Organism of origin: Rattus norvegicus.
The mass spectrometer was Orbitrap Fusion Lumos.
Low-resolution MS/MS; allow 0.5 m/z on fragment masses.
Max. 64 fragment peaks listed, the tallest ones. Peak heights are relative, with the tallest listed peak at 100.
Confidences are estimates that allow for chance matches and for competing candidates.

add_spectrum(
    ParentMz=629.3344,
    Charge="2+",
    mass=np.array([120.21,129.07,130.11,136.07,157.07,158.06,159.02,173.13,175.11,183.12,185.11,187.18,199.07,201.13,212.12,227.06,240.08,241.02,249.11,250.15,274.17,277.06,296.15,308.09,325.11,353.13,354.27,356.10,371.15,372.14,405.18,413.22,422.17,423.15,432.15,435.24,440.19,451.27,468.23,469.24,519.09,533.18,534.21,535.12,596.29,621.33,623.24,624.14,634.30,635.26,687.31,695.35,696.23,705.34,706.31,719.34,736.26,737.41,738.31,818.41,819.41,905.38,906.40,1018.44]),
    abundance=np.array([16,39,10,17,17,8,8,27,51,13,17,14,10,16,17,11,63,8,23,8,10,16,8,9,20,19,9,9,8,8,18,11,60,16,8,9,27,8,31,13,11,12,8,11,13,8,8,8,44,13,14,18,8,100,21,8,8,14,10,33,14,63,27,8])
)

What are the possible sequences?
1) [Ammonia-loss]-QQISLATQMVR: 0.99

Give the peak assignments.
{"y1-H2O": 157.07, "y1": 175.11, "a2": 212.12, "b2": 240.08, "y2": 274.17, "a3": 325.11, "b3": 353.13, "y3": 405.18, "b4-H2O": 422.17, "b4": 440.19, "y4": 533.18, "a6": 596.29, "y5": 634.30, "y5 isotope": 635.26, "y6-H2O": 687.31, "y6": 705.34, "y6 isotope": 706.31, "y7": 818.41, "y7 isotope": 819.41, "y8": 905.38, "y8 isotope": 906.40, "y9": 1018.44}

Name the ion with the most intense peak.
m/z 705.34 is assigned as y6, that is, the last 6 residues (ATQMVR), charge 1+.